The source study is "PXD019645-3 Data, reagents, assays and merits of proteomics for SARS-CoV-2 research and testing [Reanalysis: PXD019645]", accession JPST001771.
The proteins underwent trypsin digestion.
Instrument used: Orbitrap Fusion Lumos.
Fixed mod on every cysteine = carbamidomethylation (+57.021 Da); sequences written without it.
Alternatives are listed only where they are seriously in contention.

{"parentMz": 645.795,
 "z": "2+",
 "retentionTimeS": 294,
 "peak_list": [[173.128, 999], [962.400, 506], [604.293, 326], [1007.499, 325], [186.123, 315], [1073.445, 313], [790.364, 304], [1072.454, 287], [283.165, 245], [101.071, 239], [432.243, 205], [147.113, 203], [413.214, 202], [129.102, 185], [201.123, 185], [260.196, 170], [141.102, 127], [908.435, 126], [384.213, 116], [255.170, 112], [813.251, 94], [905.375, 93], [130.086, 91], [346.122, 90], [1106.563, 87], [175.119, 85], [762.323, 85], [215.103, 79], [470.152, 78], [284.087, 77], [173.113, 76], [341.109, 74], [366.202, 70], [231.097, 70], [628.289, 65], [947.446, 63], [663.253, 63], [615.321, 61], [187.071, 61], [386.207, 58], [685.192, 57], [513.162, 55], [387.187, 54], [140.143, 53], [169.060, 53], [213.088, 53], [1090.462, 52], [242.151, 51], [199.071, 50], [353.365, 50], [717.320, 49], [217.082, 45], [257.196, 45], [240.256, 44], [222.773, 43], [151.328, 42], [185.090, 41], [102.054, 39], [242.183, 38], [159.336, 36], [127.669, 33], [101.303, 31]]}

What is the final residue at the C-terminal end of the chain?
Lysine, symbol K.

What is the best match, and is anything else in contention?
SIQGDGEGDGDLK
Assignment confidence: near certain

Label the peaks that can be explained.
imm Q 101.07; imm E 102.05; y1-H2O 129.10; y1-NH3 130.09; y1 147.11; int(GE-H2O) 169.06; a2 173.13; int(GE) 187.07; b2 201.12; int(IQ) 242.15; y2 260.20; b4 386.21; y4 432.24; y6 604.29; y8 790.36; y9 905.38; y10 962.40; y11-H2O 1072.45; y11-NH3 1073.45; y11 1090.46

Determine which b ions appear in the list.
b2 and b4.

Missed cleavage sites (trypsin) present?
It has none.

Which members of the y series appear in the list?
y1, y2, y4, y6, y8, y9, y10 and y11.

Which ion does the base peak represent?
The ion at m/z 173.128 is a2, corresponding to the first 2 residues (SI), charge 1+, minus CO.